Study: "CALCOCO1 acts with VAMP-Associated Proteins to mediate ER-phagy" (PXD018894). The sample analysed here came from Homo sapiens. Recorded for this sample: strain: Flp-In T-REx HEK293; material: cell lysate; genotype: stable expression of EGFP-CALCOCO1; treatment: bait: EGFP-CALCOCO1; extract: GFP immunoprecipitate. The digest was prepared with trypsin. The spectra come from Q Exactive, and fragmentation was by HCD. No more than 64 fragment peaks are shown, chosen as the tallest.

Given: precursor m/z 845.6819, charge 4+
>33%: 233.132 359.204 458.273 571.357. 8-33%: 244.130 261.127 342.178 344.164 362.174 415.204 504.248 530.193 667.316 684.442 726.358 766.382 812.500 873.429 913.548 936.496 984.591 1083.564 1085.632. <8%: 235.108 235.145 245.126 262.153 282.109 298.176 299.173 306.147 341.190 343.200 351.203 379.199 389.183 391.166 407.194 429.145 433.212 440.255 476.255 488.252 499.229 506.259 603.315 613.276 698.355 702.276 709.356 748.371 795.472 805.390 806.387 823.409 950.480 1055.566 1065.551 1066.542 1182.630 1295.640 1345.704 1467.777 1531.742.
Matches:
* M(+15.99)ITAAYVPLPTYHNLFPDSM(+15.99)TATQLLVPSR 99%
Modified residues: oxidation on M1 and oxidation on M20
Molecular formula: C153H239N37O45S2
Calculated monoisotopic mass: 3378.6992 Da
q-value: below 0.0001
Source protein: RNA-binding protein 39 (RBM39, Q14498)
Organism: Homo sapiens
Order taken from the database: M1-I2, P8-M20, S29-R30
Peak assignments:
- a2, 233.132
- int AY, 235.108
- int TAA, 244.130
- y2-NH3, 245.126
- b2, 261.127
- y2, 262.153
- b3-CH4SO, 298.176
- int AAY, 306.147
- y3-H2O, 341.190
- y3-NH3, 342.178
- int TQL, 343.200
- b3-H2O, 344.164
- y3, 359.204
- b3, 362.174
- int TAAY, 407.194
- b4-H2O, 415.204
- b4, 433.212
- b5-CH4SO, 440.255
- y4, 458.273
- a5, 476.255
- int PTYH, 499.229
- b5, 504.248
- y5, 571.357
- b6-CH4SO, 603.315
- int PTYHN, 613.276
- b6, 667.316
- y6, 684.442
- y13-NH3 2+, 709.356
- int PTYHNL, 726.358
- b7-H2O, 748.371
- b7, 766.382
- y7-NH3, 795.472
- y7, 812.500
- y8, 913.548
- y9, 984.591
- b10-H2O, 1055.566
- y10, 1085.632
- y14-CH4SO, 1467.777